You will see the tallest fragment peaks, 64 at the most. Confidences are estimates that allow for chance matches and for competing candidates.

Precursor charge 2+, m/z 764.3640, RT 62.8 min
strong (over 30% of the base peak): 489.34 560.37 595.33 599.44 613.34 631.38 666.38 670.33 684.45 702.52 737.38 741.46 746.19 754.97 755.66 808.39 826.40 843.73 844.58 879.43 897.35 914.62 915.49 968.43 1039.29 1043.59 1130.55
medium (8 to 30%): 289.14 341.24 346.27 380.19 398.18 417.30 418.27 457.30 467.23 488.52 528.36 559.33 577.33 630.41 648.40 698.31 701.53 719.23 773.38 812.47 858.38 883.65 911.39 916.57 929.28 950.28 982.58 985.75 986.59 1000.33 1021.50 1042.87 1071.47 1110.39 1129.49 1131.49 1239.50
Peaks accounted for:
289.14 → y(3)
418.27 → y(4)
489.34 → y(5)
560.37 → y(6)
631.38 → y(7)
702.52 → y(8)
773.38 → y(9)
844.58 → y(10)
915.49 → y(11)
986.59 → y(12)
1043.59 → y(13)
1130.55 → y(14)
630.41 → y(15)++
398.18 → b(5)
613.34 → b(8)
684.45 → b(9)
826.40 → b(11)
897.35 → b(12)
968.43 → b(13)
1110.39 → b(15)
1239.50 → b(16)
380.19 → b(5)-H2O
467.23 → b(6)-H2O
595.33 → b(8)-H2O
666.38 → b(9)-H2O
737.38 → b(10)-H2O
808.39 → b(11)-H2O
879.43 → b(12)-H2O
1021.50 → b(14)-H2O
457.30 → a(6)
755.66 → parent-H2O++
916.57 → y(11) isotope
1131.49 → y(14) isotope
What it could be:
#1 GPGGESGAAAAAAAAEGGR [0.99]
Modified residues: none; Chemical formula: C60H98N22O25; Bond coverage: 13 of 18

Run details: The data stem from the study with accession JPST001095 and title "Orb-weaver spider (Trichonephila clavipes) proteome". Material from Trichonephila clavipes was analysed. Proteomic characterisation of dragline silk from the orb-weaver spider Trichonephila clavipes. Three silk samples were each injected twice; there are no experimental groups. The sample: material: dragline silk. Proteins were proteolysed with trypsin. The mass spectrometer used for acquisition was LTQ Orbitrap. The fragment scans are low resolution (about ±0.5 m/z).